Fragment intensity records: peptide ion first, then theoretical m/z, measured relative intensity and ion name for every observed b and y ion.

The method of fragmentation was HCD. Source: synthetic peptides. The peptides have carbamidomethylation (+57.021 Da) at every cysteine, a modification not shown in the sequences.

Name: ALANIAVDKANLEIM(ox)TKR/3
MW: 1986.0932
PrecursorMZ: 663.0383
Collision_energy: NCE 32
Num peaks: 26
175.119 36 y1
185.128 86 b2
256.166 23 b3
303.214 4 y2
332.694 5 y5++
370.208 39 b4
404.262 5 y3
483.293 18 b5
510.779 2 y8++
546.298 5 y9++
551.297 11 y4
610.345 12 y10++
664.381 14 y5
667.858 21 y11++
717.393 34 y12++
752.911 100 y13++
793.424 16 y6
809.453 30 y14++
866.475 34 y15++
901.993 61 y16++
906.508 9 y7
958.535 4 y17++
1020.551 14 y8
1091.588 12 y9
1334.710 5 y11
1433.778 4 y12

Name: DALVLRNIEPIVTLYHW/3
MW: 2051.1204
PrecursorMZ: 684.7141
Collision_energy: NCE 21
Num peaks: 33
187.071 7 b2
205.097 2 y1
300.155 22 b3
342.156 3 y2
391.730 3 b7++
399.224 14 b4
409.713 3 y6++
448.272 10 b8++
505.219 8 y3
512.308 3 b5
512.793 32 b9++
514.782 100 y8++
561.319 17 b10++
579.303 3 y9++
617.861 8 b11++
618.303 4 y4
667.396 8 b12++
668.409 3 b6
717.919 3 b13++
719.351 20 y5
770.917 4 y12++
782.452 6 b7
818.420 22 y6
827.459 20 y13++
876.993 17 y14++
895.536 10 b8
924.523 2 b16++
931.504 4 y7
933.535 7 y15++
1024.579 48 b9
1028.556 48 y8
1157.599 3 y9
1234.715 2 b11

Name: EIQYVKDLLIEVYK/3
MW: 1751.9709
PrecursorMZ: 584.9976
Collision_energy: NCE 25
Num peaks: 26
147.113 6 y1
243.134 14 b2
310.176 15 y2
326.189 20 y5++
371.193 5 b3
382.731 9 y6++
409.245 14 y3
438.727 1 b7++
495.269 1 b8++
534.256 2 b4
538.287 51 y4
551.811 2 b9++
560.834 35 y9++
610.368 23 y10++
633.324 3 b5
651.371 100 y5
691.900 62 y11++
755.929 58 y12++
764.455 38 y6
812.471 2 y13++
876.446 5 b7
877.539 4 y7
989.530 6 b8
992.566 9 y8
1102.614 3 b9
1120.661 3 y9

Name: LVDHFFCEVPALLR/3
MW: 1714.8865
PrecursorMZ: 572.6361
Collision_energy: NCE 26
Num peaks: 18
175.119 1 y1
213.160 1 b2
285.192 36 y5++
334.726 1 y6++
401.287 3 y3
460.210 4 b7++
472.324 5 y4
524.732 16 b8++
569.377 100 y5
574.266 3 b9++
612.314 2 b5
668.445 3 y6
752.374 2 y12++
759.382 5 b6
797.488 2 y7
919.413 5 b7
1048.456 34 b8
1147.524 8 b9

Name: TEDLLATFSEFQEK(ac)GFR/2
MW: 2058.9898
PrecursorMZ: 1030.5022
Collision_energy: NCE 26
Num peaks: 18
175.119 25 y1
231.098 5 b2
346.124 50 b3
379.209 33 y3
459.209 37 b4
549.314 13 y4
572.293 11 b5
643.330 10 b6
678.357 9 y5
744.377 8 b7
806.416 10 y6
953.484 34 y7
1082.526 32 y8
1169.559 100 y9
1316.627 85 y10
1417.675 100 y11
1488.712 91 y12
1601.796 29 y13

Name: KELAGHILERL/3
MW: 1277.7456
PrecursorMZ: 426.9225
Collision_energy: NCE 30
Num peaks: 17
288.203 7 y2
318.677 20 b6++
322.211 3 y5++
390.740 18 y6++
417.246 33 y3
419.251 18 y7++
442.266 4 b4
454.769 34 y8++
499.287 10 b5
511.311 29 y9++
530.330 100 y4
575.833 27 y10++
636.346 22 b6
643.414 53 y5
780.473 5 y6
837.494 12 y7
908.531 11 y8

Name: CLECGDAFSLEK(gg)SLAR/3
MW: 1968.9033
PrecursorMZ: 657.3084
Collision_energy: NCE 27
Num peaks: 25
175.119 24 y1
246.156 26 y2
274.122 65 b2
344.709 13 y5++
359.240 10 y3
403.165 39 b3
409.230 10 y6++
446.272 55 y4
465.772 22 y7++
509.288 27 y8++
563.195 7 b4
618.341 11 y10++
688.410 70 y5
704.365 24 y12++
735.244 14 b6
784.380 69 y13++
806.281 41 b7
817.453 100 y6
848.902 99 y14++
905.444 11 y15++
930.537 40 y7
953.349 13 b8
1017.569 99 y8
1164.637 24 y9
1235.674 12 y10

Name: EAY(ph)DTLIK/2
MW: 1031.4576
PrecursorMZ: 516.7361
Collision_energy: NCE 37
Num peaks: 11
147.113 100 y1
201.087 4 b2
260.197 65 y2
373.281 19 y3
452.215 9 y7++
474.329 29 y4
559.144 2 b4
589.356 25 y5
660.191 2 b5
832.385 39 y6
903.422 8 y7

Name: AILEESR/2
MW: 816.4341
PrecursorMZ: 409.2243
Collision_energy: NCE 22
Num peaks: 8
185.128 30 b2
262.151 4 y2
298.213 4 b3
317.164 21 y5++
373.706 3 y6++
391.194 9 y3
520.236 27 y4
633.320 100 y5

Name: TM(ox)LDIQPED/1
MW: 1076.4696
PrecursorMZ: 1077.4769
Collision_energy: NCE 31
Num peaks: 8
249.090 76 b2
263.087 9 y2
360.140 37 y3
362.174 24 b3
477.201 100 b4
488.199 8 y4
590.285 25 b5
718.344 7 b6

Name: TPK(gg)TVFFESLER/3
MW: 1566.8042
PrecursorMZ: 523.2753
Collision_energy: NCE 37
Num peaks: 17
175.119 28 y1
199.108 5 b2
221.126 1 b3++
304.162 16 y2
394.719 1 b6++
417.246 18 y3
441.246 10 b3
504.278 100 y4
542.293 7 b4
633.320 84 y5
641.362 17 b5
780.389 51 y6
788.430 21 b6
927.457 12 y7
935.499 4 b7
1026.526 1 y8
1127.573 2 y9

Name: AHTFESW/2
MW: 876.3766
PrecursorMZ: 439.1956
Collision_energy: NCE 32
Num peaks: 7
205.097 74 y1
209.103 100 b2
292.129 38 y2
310.151 52 b3
457.219 13 b4
586.262 21 b5
673.294 6 b6

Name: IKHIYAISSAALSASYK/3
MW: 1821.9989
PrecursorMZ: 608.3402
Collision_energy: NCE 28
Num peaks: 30
147.113 33 y1
242.186 7 b2
310.176 10 y2
334.684 8 y6++
363.719 12 b6++
379.245 5 b3
397.208 19 y3
420.261 36 b7++
463.777 13 b8++
468.245 26 y4
492.329 6 b4
507.293 17 b9++
542.811 26 b10++
555.277 98 y5
578.330 23 b11++
634.872 5 b12++
655.393 6 b5
668.361 88 y6
678.388 5 b13++
726.430 38 b6
739.398 100 y7
791.417 8 y15++
810.436 52 y8
839.514 26 b7
897.468 37 y9
926.546 14 b8
984.500 56 y10
1013.578 6 b9
1084.615 7 b10
1155.652 10 b11